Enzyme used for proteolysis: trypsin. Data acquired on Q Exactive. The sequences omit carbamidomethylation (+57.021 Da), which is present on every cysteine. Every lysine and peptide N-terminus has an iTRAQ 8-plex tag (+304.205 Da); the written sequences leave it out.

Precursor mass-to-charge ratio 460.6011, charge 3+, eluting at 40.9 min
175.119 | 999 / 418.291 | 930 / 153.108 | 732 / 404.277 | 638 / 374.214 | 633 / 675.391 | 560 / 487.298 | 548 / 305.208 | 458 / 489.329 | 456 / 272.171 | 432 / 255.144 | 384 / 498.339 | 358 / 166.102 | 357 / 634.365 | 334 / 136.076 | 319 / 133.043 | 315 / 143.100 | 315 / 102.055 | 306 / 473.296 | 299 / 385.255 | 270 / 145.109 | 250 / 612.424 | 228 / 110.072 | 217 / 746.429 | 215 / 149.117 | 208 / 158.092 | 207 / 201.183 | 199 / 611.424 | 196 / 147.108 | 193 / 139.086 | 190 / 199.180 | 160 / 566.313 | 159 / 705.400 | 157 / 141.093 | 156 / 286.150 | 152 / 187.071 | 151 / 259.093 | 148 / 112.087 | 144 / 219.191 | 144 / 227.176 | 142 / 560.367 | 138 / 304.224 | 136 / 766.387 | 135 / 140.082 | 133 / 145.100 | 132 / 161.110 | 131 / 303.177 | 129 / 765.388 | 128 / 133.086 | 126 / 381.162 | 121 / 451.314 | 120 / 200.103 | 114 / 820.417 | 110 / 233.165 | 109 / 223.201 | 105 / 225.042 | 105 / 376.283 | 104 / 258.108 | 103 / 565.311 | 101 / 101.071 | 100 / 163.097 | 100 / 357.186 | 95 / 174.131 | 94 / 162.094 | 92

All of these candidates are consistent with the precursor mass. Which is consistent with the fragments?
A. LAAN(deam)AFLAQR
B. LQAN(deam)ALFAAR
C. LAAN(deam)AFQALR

(A)
b and y ions matched: 12 for A, 2 for B and 10 for C.

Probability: 0.99
Peaks accounted for:
imm. Q 101.071
imm. R-NH3 112.087
y1-NH3 158.092
y1 175.119
internal-AAN(deam) 258.108
y2-NH3 286.150
y2 303.177
intact tag 305.208
y3-NH3 357.186
y3 374.214
b1 418.291
y4 487.298
b2 489.329
b3 560.367
y5 634.365
b4 675.391
y6 705.400
b5 746.429
y7 820.417